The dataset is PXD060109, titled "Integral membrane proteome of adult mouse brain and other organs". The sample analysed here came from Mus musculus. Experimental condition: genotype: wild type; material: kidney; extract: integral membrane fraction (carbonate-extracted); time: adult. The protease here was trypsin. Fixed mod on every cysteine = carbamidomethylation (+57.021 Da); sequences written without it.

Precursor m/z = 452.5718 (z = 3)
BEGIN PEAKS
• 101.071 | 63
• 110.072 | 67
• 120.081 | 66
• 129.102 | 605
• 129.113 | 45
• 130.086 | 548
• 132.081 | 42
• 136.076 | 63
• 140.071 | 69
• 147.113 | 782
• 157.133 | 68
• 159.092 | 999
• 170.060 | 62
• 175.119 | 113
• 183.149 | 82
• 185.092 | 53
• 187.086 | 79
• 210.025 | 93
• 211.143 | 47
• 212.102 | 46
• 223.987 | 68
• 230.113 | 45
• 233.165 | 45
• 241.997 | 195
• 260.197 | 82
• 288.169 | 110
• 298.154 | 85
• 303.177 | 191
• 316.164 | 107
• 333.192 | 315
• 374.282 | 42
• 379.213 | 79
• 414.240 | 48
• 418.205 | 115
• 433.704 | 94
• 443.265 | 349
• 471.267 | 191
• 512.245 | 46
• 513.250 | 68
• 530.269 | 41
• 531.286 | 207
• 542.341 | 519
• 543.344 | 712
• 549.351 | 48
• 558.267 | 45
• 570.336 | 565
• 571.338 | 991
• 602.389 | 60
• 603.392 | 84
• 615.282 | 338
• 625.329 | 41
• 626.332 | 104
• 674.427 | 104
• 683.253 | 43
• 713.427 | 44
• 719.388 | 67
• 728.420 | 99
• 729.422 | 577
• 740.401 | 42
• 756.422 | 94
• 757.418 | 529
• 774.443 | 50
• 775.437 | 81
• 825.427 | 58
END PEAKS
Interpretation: RQDSAGPILDGAR, 90%
Mods: none | Molecular formula: C55H94N20O20 | Backbone bonds with an ion: 6 of 12 | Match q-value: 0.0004 | Protein match: Cingulin-like protein 1 (Cgnl1, Q6AW69) | Residues: 281-293 | Neutral mass: 1354.694 Da
Peak identities: 615.28 [b6]; 531.29 [y5]; 303.18 [y3]; 418.21 [y4]; 175.12 [y1]; 101.07 [imm. Q]; 825.43 [b8]; 558.27 [b5]; 129.11 [a1]; 530.27 [a5]